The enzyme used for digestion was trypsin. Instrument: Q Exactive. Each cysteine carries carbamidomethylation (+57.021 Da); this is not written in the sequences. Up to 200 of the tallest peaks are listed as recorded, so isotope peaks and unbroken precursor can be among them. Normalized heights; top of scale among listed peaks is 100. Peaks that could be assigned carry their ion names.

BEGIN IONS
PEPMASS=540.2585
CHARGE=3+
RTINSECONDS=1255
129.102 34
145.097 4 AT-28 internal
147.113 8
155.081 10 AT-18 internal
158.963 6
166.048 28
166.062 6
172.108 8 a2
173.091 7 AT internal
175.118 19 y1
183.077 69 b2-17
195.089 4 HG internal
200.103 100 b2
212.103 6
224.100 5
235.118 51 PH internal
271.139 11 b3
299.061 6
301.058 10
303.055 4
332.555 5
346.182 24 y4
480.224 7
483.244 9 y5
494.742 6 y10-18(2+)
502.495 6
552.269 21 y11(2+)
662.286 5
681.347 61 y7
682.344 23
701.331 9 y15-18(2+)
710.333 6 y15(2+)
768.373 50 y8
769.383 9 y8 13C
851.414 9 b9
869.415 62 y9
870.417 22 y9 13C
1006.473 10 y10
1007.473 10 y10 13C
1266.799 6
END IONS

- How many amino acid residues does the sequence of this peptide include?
  Number of residues: 17.

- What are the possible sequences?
  AQATGSPHTSPTHGGGR, probability 99%